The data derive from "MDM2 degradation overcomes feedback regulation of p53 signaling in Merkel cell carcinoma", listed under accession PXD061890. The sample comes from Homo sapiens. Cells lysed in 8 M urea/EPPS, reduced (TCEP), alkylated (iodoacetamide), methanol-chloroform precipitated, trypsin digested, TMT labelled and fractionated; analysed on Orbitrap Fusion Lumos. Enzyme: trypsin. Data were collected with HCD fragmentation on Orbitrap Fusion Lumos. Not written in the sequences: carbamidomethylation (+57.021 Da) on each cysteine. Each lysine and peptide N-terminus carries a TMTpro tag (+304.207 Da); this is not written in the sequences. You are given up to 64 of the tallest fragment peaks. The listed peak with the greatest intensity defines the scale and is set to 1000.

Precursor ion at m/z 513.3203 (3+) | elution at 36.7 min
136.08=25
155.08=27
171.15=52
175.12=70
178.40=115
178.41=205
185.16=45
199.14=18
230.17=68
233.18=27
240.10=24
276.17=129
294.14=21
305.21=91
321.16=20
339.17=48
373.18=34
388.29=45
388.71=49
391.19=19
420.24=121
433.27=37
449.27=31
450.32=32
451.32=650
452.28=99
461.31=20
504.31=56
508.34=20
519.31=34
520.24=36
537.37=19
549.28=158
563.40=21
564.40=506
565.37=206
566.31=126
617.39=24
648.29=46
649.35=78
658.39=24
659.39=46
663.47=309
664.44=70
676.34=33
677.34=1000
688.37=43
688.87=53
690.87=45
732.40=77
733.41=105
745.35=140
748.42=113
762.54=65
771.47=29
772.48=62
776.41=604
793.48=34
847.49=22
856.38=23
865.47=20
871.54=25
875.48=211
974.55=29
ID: DEQVVVIK (99%)
PTMs: only the fixed ones; Monoisotopic mass: 1536.9372 Da; Error: +1.2 ppm; Matched intensity: 61%; Backbone bonds with an ion: 7 of 7; From protein: Aprataxin (APTX, Q7Z2E3); Species: Homo sapiens; Measured neutral mass: 1536.939 Da
Interpreted peaks: y_1 = 451.32 | y_2 = 564.40 | y_3 = 663.47 | y_4 = 762.54 | b_1 = 420.24 | b_2 = 549.28 | b_3 = 677.34 | b_4 = 776.41 | b_5 = 875.48 | b_6 = 974.55 | a_3 = 649.35 | a_4 = 748.42 | a_5 = 847.49 | internal VV-28 = 171.15 | internal VV = 199.14 | intact tag = 305.21